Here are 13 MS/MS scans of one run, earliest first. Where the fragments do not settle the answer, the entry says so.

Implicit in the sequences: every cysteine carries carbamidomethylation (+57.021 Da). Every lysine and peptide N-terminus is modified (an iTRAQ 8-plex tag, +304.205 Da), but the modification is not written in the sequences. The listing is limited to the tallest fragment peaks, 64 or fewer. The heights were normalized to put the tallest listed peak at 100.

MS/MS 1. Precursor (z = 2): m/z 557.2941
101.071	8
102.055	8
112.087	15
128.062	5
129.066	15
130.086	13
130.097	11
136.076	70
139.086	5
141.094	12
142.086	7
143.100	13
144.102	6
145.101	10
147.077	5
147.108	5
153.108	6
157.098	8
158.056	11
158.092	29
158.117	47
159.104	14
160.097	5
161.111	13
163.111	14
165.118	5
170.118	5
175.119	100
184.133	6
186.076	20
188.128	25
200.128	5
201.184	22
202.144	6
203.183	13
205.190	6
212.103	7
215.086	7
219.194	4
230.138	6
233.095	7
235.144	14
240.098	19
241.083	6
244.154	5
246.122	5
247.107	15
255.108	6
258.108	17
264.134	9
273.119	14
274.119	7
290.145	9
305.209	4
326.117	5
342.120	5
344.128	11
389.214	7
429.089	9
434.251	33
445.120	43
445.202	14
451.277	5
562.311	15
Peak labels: nothing assigned
Interpretation: not identified

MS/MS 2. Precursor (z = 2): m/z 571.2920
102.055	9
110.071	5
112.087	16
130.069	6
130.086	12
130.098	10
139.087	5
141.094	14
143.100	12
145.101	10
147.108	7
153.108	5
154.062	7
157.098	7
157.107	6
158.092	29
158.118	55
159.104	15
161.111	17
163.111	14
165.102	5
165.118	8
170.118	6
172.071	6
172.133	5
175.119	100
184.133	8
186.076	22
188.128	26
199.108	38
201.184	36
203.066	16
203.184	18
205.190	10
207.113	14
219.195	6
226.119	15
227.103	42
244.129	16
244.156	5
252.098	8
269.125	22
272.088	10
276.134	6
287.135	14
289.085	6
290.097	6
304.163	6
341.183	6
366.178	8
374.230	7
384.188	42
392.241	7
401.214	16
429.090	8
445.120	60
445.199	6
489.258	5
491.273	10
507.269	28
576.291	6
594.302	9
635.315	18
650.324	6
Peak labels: 102.055 (imm. E), 112.087 (imm. R-NH3), 157.107 (y1-H2O), 158.092 (y1-NH3), 175.119 (y1), 287.135 (y2-NH3), 304.163 (y2), 384.188 (y3-NH3), 392.241 (b1), 401.214 (y3), 489.258 (b2-H2O), 507.269 (b2), 576.291 (b3-H2O), 594.302 (b3), 635.315 (y5)
Interpretation: SDSFPER
Probability: 90%
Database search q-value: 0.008; Order taken from the database: none

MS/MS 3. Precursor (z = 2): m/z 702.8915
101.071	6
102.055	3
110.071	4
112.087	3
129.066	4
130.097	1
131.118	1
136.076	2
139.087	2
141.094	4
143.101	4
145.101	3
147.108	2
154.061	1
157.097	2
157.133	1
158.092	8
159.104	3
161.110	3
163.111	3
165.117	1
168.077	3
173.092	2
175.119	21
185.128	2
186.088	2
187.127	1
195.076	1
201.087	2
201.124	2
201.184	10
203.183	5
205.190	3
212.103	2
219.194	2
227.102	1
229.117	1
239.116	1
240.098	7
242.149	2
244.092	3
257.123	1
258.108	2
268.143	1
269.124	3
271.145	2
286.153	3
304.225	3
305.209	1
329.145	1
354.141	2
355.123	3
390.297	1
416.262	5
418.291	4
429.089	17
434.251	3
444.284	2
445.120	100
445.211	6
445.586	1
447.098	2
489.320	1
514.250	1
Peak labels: nothing assigned
Interpretation: no reliable match

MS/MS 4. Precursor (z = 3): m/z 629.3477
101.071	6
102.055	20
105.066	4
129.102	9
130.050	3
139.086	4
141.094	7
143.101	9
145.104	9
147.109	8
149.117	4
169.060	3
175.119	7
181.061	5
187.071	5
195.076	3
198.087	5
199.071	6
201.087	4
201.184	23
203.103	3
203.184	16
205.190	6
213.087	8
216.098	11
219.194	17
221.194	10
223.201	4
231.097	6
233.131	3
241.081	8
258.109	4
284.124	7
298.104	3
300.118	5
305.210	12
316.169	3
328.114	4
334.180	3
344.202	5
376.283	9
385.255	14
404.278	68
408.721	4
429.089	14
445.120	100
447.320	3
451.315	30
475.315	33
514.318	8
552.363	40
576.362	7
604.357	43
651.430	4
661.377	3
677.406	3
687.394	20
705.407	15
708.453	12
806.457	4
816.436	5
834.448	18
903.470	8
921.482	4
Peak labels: 101.071 (imm. Q), 102.055 (imm. E), 169.060 (internal EG-H2O), 187.071 (internal EG), 198.087 (internal SQ-H2O), 201.087 (internal AE), 203.103 (internal ET-CO), 213.087 (internal ET-H2O), 216.098 (internal SQ), 231.097 (internal ET), 258.109 (internal QE), 305.210 (whole tag), 376.283 (a1), 404.278 (b1), 447.320 (a2), 451.315 (y1), 475.315 (b2), 552.363 (y2), 576.362 (a3), 604.357 (b3), 651.430 (y3), 677.406 (a4), 687.394 (b4-H2O), 705.407 (b4), 708.453 (y4), 806.457 (a5), 816.436 (b5-H2O), 834.448 (b5), 903.470 (b6-H2O), 921.482 (b6)
Interpretation: VAETESQEGVTK
Probability: 99%
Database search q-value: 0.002; Order taken from the database: Q7-E8

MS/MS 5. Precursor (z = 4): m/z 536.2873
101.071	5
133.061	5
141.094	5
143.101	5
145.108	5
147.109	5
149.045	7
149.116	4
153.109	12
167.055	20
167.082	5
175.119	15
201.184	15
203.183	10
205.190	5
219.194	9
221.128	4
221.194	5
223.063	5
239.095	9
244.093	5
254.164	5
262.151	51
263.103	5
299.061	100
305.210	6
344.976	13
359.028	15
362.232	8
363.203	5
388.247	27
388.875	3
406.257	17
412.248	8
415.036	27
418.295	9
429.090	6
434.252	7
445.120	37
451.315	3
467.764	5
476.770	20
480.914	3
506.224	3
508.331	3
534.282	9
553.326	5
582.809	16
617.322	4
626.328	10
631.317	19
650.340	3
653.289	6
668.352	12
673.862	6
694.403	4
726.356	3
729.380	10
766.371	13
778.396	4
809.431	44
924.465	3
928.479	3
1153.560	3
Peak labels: nothing assigned
Interpretation: unknown

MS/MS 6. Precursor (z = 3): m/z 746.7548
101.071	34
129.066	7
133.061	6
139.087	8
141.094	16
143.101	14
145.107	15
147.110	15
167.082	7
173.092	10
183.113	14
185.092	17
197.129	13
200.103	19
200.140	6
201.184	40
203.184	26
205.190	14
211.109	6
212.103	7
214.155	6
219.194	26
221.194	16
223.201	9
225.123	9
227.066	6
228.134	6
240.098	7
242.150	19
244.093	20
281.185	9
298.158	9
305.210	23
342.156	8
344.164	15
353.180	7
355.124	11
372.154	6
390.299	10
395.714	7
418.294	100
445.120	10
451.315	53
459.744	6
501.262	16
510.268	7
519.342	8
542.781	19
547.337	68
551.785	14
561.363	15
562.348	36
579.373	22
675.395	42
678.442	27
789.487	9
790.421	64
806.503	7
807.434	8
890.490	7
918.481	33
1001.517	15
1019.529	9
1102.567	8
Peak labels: 101.071 (imm. Q), 173.092 (internal TA), 200.103 (internal AQ), 200.140 (internal QV-CO), 214.155 (internal QL-CO), 228.134 (internal QV), 242.150 (internal QL), 244.093 (internal QD), 305.210 (whole tag), 372.154 (internal QDQ), 390.299 (a1), 418.294 (b1), 451.315 (y1), 519.342 (a2), 547.337 (b2), 561.363 (y2-H2O), 562.348 (y2-NH3), 579.373 (y2), 675.395 (b3), 678.442 (y3), 790.421 (b4), 806.503 (y4), 890.490 (a5), 918.481 (b5), 1001.517 (b6-H2O), 1019.529 (b6), 1102.567 (b7-H2O)
Interpretation: LEQDQTTAQLQVQK
Probability: 99%
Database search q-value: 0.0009; Order taken from the database: T7-L10

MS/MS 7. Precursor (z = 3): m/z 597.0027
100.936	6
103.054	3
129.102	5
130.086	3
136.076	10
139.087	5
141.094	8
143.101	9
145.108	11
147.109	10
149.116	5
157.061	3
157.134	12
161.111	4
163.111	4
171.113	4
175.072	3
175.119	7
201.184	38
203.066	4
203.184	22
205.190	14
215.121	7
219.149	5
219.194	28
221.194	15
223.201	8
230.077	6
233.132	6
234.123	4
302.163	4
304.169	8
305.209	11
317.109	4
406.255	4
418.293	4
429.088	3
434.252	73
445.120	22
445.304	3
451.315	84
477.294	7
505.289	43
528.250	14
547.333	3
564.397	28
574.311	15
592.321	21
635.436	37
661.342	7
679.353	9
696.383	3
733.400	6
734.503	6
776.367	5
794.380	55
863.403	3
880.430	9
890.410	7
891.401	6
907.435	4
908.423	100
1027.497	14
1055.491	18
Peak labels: 157.061 (internal SS-H2O), 171.113 (internal VA), 175.072 (internal SS), 203.066 (internal SD), 230.077 (internal DN), 305.209 (whole tag), 317.109 (internal SDN), 406.255 (a1), 434.252 (b1), 451.315 (y1), 477.294 (a2), 505.289 (b2), 564.397 (y2), 574.311 (b3-H2O), 592.321 (b3), 635.436 (y3), 661.342 (b4-H2O), 679.353 (b4), 734.503 (y4), 776.367 (b5-H2O), 794.380 (b5), 880.430 (a6), 890.410 (b6-H2O), 891.401 (b6-NH3), 908.423 (b6), 1027.497 (a7), 1055.491 (b7)
Interpretation: EASSDNFVAIK
Probability: 99%
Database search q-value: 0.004; Order taken from the database: none

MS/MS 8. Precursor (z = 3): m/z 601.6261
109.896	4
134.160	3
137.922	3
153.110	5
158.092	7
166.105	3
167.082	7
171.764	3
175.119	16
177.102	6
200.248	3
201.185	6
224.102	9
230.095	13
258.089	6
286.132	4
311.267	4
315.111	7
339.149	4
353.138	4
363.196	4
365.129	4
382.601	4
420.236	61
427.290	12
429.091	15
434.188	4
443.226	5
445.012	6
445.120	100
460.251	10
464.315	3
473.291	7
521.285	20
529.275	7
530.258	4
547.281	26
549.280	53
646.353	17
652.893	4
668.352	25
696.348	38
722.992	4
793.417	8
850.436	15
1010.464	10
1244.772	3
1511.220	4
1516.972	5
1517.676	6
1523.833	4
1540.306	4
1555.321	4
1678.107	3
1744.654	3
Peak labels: 158.092 (y1-NH3), 175.119 (y1), 230.095 (internal PC-CO), 258.089 (internal PC), 315.111 (internal PCG), 363.196 (y3), 365.129 (internal CGF), 420.236 (b1), 443.226 (y4-NH3), 460.251 (y4), 521.285 (a2), 529.275 (y5-H2O), 530.258 (y5-NH3), 547.281 (y5), 549.280 (b2), 646.353 (y6), 668.352 (a3), 696.348 (b3), 850.436 (y8), 1010.464 (b6)
Interpretation: DEFPCGFVSPTSR
Probability: 99%
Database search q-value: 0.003; Order taken from the database: P4-C5, T11-S12

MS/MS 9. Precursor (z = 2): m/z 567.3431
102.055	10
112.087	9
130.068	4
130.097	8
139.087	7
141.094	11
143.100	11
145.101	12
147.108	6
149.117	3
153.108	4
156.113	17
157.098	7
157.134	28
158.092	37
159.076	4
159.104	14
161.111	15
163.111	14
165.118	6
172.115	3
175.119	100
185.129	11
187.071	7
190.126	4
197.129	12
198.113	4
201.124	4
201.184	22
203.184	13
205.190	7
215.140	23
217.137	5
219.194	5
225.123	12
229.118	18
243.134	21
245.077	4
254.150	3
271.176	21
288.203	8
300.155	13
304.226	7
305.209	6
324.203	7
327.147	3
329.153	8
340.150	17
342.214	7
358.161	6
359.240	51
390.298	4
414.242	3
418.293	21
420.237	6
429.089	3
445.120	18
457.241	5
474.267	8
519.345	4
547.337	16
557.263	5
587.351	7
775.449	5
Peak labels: 102.055 (imm. E), 112.087 (imm. R-NH3), 157.134 (internal AL-CO), 158.092 (y1-NH3), 159.076 (internal DA-CO), 175.119 (y1), 185.129 (internal AL), 187.071 (internal DA), 201.124 (internal LD-CO), 215.140 (internal EL-CO), 225.123 (internal EL-H2O), 229.118 (internal LD), 243.134 (internal EL), 271.176 (y2-NH3), 288.203 (y2), 300.155 (internal LDA), 305.209 (whole tag), 340.150 (internal ELD-H2O), 342.214 (y3-NH3), 358.161 (internal ELD), 359.240 (y3), 390.298 (a1), 418.293 (b1), 457.241 (y4-NH3), 474.267 (y4), 519.345 (a2), 547.337 (b2), 587.351 (y5), 775.449 (b4)
Interpretation: LELDALR
Probability: 95%
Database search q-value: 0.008; Order taken from the database: none

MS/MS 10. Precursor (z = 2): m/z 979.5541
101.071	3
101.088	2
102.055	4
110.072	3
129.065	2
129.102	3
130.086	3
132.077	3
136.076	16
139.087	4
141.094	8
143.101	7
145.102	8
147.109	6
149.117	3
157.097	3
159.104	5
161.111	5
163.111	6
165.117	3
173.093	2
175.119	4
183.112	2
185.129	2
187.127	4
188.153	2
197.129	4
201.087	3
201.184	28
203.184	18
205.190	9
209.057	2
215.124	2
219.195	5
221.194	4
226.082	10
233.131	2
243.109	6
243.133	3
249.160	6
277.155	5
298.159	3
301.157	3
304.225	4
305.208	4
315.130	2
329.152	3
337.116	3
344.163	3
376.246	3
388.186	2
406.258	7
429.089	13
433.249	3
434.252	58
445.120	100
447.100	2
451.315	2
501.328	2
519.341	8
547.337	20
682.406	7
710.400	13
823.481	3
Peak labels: 101.071 (imm. Q), 102.055 (imm. E), 136.076 (imm. Y), 305.208 (whole tag), 315.130 (internal AEN), 406.258 (a1), 434.252 (b1), 451.315 (y1), 519.341 (a2), 547.337 (b2), 682.406 (a3), 710.400 (b3), 823.481 (b4)
Interpretation: ELYLAENQIEK
Probability: 99%
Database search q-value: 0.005; Order taken from the database: A5-E10

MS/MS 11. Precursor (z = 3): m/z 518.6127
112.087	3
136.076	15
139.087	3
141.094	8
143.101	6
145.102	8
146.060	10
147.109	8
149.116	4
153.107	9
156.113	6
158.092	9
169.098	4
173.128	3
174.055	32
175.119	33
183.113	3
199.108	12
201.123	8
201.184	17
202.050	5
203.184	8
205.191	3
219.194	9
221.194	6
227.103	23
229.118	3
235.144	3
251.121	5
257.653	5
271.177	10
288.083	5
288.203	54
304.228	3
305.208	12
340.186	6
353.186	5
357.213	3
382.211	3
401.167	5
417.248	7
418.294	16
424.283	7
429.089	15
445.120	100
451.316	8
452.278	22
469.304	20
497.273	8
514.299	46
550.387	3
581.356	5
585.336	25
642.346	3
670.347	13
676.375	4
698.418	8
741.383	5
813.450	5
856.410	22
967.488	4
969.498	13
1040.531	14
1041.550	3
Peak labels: nothing assigned
Interpretation: no peptide assigned

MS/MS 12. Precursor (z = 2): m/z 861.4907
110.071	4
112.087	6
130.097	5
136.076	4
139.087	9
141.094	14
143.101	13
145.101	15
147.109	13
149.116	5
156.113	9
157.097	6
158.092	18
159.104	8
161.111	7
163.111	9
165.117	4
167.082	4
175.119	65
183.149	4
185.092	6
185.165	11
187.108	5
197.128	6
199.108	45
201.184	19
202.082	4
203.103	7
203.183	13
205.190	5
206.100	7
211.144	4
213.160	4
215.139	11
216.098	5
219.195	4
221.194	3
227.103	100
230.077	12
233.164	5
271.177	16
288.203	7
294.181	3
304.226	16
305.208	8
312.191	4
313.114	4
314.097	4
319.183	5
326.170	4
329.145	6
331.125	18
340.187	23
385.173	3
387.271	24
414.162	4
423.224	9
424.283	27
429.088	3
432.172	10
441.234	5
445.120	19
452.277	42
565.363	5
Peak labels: 112.087 (imm. R-NH3), 158.092 (y1-NH3), 175.119 (y1), 271.177 (y2-NH3), 288.203 (y2), 305.208 (whole tag), 313.114 (internal TND-H2O), 329.145 (internal NDV), 331.125 (internal TND), 340.187 (internal IPE), 387.271 (y3), 424.283 (a1), 432.172 (internal TTND), 441.234 (internal PEIT), 452.277 (b1), 565.363 (b2)
Interpretation: FIPEITTNDVLR
Probability: 90%
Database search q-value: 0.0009; Order taken from the database: P3-D9

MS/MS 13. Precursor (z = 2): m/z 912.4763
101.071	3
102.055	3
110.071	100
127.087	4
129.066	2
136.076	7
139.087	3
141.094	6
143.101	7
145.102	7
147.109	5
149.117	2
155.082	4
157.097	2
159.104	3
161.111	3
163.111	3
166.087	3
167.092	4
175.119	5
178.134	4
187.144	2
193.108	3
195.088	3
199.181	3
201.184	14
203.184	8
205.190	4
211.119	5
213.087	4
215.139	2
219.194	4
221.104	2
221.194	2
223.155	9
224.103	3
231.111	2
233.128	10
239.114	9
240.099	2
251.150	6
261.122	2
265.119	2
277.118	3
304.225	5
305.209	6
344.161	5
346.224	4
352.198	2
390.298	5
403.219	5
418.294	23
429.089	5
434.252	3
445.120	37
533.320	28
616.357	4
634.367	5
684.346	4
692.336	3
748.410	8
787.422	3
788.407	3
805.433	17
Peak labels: nothing assigned
Interpretation: no confident match

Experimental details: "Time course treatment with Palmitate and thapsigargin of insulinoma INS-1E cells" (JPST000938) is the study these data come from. This one is from Rattus rattus. The peptides result from digestion with trypsin. The spectra come from LTQ Orbitrap Velos, and fragmentation was by HCD.